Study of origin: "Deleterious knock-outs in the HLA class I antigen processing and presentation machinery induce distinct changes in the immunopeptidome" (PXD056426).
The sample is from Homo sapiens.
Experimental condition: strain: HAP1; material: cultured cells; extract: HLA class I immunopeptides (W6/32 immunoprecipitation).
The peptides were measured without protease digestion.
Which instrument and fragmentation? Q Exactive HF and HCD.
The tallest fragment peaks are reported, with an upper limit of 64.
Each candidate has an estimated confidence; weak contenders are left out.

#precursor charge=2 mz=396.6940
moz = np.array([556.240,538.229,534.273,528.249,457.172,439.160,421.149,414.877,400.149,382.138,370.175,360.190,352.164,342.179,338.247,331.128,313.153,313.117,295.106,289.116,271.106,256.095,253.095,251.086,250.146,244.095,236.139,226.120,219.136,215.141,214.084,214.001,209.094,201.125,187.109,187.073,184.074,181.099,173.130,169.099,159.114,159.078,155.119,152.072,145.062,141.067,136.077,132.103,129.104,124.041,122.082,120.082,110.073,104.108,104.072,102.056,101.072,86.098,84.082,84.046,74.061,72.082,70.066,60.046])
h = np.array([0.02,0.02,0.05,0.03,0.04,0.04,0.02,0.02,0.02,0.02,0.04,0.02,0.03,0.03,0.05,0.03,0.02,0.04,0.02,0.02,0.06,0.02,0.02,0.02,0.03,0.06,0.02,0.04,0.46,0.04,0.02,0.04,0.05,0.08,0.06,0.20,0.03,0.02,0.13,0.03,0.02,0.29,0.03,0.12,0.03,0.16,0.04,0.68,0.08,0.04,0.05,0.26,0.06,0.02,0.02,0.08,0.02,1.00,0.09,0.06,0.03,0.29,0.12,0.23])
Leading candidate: GEGSGSVSL
Conf.: 99%
Elemental formula: C31H53N9O15 | Monoisotopic mass: 791.3661 Da | Precursor error: +9.2 ppm | Intensity explained: 64% | Protein match: Tumor necrosis factor ligand superfamily member 9 (TNFSF9, P41273) | Organism: Homo sapiens | Observed mass: 791.373 Da
Matched peaks: 132.103 -> y1, 219.136 -> y2, 187.073 -> b2, 244.095 -> b3, 331.128 -> b4, 201.125 -> y2-H2O, 313.117 -> b4-H2O, 457.172 -> b6-H2O, 556.240 -> b7-H2O, 159.078 -> a2, 145.062 -> internal-GS, 159.114 -> internal-SV-CO, 169.099 -> internal-SV-H2O, 187.109 -> internal-SV, 289.116 -> internal-GSGS, 60.046 -> immonium S, 72.082 -> immonium V, 84.046 -> immonium E-H2O, 86.098 -> immonium L/I, 102.056 -> immonium E